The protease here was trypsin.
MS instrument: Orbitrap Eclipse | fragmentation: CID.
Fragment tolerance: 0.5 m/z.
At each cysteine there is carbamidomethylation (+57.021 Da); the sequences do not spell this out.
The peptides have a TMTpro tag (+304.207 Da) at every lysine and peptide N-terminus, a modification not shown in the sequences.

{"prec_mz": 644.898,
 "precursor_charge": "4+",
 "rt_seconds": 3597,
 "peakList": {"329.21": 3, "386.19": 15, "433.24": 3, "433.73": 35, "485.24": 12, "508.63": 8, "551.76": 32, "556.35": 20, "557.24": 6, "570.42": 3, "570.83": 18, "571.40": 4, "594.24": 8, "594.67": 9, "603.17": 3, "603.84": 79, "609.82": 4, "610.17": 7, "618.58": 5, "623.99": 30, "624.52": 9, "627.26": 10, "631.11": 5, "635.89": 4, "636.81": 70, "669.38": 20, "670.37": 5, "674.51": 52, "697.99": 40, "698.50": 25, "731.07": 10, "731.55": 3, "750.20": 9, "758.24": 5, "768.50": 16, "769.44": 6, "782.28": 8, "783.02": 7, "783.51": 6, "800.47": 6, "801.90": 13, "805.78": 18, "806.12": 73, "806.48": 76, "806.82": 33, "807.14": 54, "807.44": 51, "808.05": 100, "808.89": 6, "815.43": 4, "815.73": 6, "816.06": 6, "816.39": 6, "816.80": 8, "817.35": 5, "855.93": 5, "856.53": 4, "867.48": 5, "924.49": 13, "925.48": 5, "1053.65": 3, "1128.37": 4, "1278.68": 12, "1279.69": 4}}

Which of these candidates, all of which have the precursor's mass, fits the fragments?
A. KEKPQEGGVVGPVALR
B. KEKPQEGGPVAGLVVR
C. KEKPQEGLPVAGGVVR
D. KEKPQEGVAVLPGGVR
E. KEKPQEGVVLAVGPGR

Chosen: E (KEKPQEGVVLAVGPGR). A count of matched b and y ions gives 12 for A, 13 for B, 13 for C, 16 for D and 24 for E.

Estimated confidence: 99%
Peak identities: 329.21 [y3]; 386.19 [y4]; 485.24 [y5]; 556.35 [y6]; 669.38 [y7]; 768.50 [y8]; 867.48 [y9]; 924.49 [y10]; 1053.65 [y11]; 1278.68 [y13]; 433.73 [b2++]; 698.50 [b4++]; 603.84 [b8+++]; 636.81 [b9+++]; 674.51 [b10+++]; 731.07 [b12+++]; 750.20 [b13+++]; 557.24 [y6 13C]; 670.37 [y7 13C]; 769.44 [y8 13C]; 925.48 [y10 13C]; 1279.69 [y13 13C]